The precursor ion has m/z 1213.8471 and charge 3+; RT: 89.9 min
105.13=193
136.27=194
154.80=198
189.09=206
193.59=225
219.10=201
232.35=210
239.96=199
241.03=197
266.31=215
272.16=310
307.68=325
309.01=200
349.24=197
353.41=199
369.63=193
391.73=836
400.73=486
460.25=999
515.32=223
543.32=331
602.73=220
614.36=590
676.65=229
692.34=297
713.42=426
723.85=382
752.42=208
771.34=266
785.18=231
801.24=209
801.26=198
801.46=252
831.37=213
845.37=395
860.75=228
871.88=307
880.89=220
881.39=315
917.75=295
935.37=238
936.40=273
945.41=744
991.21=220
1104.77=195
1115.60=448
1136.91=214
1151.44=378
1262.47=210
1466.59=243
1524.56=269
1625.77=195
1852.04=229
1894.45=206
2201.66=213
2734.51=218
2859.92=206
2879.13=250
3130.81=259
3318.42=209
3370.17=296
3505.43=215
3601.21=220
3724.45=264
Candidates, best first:
1. (tmtpro)-THAVSVSETDDY(ph)AEIIDEEDTY(ph)TMPSTR - 99%
Modifications: a TMTpro tag on the N-terminus, phosphorylation on Y12 and phosphorylation on Y22 | Elemental formula: C141[13C]7H230N34[15N]2O64P2S | Theoretical neutral mass: 3638.5221 Da | Precursor error: -0.7 ppm | Share of listed intensity explained: 51% | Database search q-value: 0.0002 | Source protein: Focal adhesion kinase 1 (PTK2, Q05397) | Residues: 386-413 | Species: Homo sapiens
Explained peaks:
189.09: internal-ST
272.16: b2++
307.68: b3++
391.73: b5-H2O++
400.73: b5++
460.25: y4
515.32: a2
543.32: b2
614.36: b3
692.34: y6
713.42: b4
723.85: b11++
845.37: b12++
871.88: b13-H2O++
880.89: b13++
881.39: b13++ iso1
935.37: y7
936.40: b14-H2O++
945.41: b14++
1115.60: b8
1151.44: y9
1262.47: y10-H2O
1524.56: y12

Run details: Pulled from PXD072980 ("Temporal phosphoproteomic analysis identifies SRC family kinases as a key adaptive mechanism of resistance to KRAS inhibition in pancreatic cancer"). Species of origin: Homo sapiens. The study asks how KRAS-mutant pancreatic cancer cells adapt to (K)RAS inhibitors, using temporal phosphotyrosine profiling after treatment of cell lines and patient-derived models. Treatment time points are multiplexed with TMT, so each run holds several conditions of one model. Conditions of this sample: strain: SU.86.86; material: pancreatic cancer cells. Enzymatic digestion was performed using trypsin. Recorded with HCD fragmentation (instrument: Orbitrap Exploris 480).